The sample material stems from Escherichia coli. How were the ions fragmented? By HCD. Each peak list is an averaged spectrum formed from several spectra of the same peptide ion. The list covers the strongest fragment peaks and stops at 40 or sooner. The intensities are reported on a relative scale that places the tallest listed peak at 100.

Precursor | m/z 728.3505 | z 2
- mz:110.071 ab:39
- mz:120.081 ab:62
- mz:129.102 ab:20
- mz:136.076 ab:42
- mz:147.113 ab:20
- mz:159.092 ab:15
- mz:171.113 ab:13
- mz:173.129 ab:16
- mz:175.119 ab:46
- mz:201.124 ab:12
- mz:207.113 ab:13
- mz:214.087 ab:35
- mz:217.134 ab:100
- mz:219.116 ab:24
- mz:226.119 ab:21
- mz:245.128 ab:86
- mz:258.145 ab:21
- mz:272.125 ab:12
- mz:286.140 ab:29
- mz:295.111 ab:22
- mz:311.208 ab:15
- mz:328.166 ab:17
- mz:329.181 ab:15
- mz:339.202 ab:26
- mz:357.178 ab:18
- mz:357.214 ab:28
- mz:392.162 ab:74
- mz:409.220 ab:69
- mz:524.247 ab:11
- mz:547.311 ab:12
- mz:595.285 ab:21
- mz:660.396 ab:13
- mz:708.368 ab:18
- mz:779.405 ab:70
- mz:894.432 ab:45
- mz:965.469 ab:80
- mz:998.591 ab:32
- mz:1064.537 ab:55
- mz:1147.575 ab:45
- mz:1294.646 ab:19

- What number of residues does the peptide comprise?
  Length: 13 residues.

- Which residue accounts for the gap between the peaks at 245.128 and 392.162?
  The two peaks differ by 147.034; this matches methionine (M) with oxidation, residue mass 147.035.

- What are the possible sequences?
  PFM(+15.99)VADALADFSR
ID confidence: 0.99

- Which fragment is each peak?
  120.08	F immonium
171.11	internal VA
175.12	y1
217.13	a2
245.13	b2
286.14	internal VAD
295.11	internal FM(+15.99)
328.17	b3-CH4SO
357.18	internal VADA
392.16	b3
409.22	y3
524.25	y4
595.29	y5
708.37	y6
779.41	y7
894.43	y8
965.47	y9
1064.54	y10
1147.58	y11-CH4SO
1294.65	y12-CH4SO